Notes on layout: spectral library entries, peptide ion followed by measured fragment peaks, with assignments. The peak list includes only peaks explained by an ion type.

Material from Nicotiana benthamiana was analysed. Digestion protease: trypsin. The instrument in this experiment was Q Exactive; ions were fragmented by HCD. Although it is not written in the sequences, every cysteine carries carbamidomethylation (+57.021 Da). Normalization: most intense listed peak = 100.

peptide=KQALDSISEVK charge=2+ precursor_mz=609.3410
* 189.086 11 = int SE-CO
* 201.122 6 = int SI
* 217.080 8 = int SE
* 239.150 22 = b2-H2O
* 240.133 26 = b2-NH3
* 246.180 37 = y2
* 257.158 12 = b2
* 311.167 6 = b3-NH3
* 462.256 27 = y4
* 536.290 16 = b10++
* 556.302 8 = b5
* 600.831 22 = parent-NH3++
* 643.337 6 = b6
* 662.371 26 = y6
* 756.413 9 = b7
* 777.396 32 = y7
* 825.433 6 = b8-H2O
* 843.449 7 = b8
* 890.487 26 = y8
* 954.476 8 = b9-H2O
* 961.518 100 = y9
* 972.502 33 = b9
* 1071.564 19 = b10
* 1072.558 34 = y10-NH3
* 1089.575 48 = y10
Probability: 99%